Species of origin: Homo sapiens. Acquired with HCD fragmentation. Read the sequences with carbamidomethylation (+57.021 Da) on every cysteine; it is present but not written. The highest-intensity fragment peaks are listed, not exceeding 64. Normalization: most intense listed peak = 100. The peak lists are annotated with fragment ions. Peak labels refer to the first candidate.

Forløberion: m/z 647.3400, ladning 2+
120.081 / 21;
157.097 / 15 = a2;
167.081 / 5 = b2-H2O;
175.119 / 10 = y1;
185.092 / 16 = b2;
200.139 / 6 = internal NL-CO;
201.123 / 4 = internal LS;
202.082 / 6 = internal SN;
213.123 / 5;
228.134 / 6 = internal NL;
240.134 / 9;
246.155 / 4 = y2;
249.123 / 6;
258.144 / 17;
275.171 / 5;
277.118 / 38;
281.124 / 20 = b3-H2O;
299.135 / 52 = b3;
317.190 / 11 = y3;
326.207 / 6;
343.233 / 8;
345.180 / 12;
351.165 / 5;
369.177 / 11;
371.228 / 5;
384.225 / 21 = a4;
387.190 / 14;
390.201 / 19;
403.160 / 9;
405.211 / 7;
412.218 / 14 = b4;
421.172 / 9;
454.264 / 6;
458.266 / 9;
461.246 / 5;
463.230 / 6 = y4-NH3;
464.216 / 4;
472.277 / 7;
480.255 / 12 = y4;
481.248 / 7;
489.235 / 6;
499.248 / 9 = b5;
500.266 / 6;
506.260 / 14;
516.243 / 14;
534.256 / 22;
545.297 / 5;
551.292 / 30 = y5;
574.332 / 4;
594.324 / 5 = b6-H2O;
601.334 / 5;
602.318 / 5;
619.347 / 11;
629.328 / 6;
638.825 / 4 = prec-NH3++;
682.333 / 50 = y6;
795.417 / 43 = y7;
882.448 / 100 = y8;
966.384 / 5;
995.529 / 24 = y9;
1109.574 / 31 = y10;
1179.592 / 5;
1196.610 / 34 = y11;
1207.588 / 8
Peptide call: PSNLSLMAYAAR
P(correct): 90%
PTMs: none
Formula: C56H92N16O17S
Calculated monoisotopic mass: 1292.6547 Da
Mass error: +8.3 ppm
Explained intensity: 60%
Backbone bonds with an ion: 11 of 11
From protein: NLR family member X1 (NLRX1, Q86UT6)
Protein positions: 416-427
Protein's organism: Homo sapiens
Precursor neutral mass: 1292.665 Da
Residues whose order the peaks leave open: none